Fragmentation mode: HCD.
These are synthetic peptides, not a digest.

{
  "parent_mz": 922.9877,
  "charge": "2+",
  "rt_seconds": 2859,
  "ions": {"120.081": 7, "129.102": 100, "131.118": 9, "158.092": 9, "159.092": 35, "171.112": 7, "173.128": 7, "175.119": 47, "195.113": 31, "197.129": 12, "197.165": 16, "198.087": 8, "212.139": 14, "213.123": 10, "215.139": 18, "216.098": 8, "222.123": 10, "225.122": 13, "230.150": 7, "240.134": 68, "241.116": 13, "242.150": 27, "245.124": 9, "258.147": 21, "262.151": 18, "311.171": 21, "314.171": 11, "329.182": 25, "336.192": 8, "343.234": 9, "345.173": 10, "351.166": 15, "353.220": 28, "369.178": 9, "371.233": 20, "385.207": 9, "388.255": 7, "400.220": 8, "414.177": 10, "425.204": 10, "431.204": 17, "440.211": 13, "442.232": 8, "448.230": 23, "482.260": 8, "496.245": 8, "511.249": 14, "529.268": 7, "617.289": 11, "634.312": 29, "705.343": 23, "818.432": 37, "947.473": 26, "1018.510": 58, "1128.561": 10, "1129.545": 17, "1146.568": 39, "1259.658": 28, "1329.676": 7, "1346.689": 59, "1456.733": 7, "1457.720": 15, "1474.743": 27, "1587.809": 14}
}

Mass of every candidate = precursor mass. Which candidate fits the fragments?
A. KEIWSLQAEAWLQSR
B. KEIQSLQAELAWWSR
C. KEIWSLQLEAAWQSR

(B)
b and y ions matched in the spectrum: 6 for A, 14 for B and 6 for C.

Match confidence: confident, 99%
Assigned peaks:
158.092  y1-NH3
159.092  imm(W)
175.119  y1
198.087  int QS-H2O
216.098  int QS
230.150  a2
240.134  b2-H2O
241.116  b2-NH3
242.150  int IQ
245.124  y2-NH3
258.147  b2
262.151  y2
311.171  int IQS-H2O
314.171  int AEL
329.182  int IQS
343.234  a3
353.220  b3-H2O
371.233  b3
385.207  int AELA
400.220  int SLQA
431.204  y3-NH3
442.232  int LQAE
448.230  y3
482.260  b4-NH3
617.289  y4-NH3
634.312  y4
705.343  y5
818.432  y6
947.473  y7
1018.510  y8
1128.561  y9-H2O
1129.545  y9-NH3
1146.568  y9
1259.658  y10
1346.689  y11
1456.733  y12-H2O
1457.720  y12-NH3
1474.743  y12